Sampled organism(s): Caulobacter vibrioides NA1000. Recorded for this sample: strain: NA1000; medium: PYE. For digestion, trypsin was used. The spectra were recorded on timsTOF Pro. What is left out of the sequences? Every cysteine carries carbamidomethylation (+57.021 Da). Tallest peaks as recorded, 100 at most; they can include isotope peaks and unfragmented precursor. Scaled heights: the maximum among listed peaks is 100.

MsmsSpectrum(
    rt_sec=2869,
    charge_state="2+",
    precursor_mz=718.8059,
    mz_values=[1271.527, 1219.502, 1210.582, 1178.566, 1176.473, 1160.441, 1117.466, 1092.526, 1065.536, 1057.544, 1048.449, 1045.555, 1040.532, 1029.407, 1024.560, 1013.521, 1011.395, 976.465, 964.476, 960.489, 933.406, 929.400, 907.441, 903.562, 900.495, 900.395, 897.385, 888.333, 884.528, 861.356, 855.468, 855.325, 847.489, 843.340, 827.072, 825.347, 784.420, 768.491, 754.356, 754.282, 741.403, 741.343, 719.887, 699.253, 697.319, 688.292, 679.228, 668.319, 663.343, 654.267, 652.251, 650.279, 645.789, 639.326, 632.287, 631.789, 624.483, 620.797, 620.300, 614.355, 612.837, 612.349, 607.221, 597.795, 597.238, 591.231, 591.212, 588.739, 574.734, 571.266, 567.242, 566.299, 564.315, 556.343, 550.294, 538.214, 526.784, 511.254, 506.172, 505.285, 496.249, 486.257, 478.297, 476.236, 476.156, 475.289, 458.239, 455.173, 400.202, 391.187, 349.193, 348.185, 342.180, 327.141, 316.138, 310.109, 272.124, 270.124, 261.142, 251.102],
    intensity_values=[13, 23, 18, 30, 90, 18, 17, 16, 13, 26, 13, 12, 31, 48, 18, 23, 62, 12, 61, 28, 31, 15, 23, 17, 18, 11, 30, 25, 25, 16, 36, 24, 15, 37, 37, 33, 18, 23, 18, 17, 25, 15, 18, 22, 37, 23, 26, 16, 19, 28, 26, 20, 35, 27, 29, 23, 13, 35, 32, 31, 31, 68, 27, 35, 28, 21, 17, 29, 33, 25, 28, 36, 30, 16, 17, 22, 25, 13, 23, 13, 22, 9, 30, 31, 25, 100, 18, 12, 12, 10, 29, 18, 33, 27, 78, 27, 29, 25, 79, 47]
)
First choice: EWGDHAFGEFLE (prob. 50%)
Measured neutral mass: 1435.597 Da
What each peak is: y2 +LE at 261.142, y6 at 741.343, b7 at 843.340, b9 +GE at 1029.407, b10 +F at 1176.473, b10^2 at 588.739, b5-H2O at 607.221, b9-H2O at 1011.395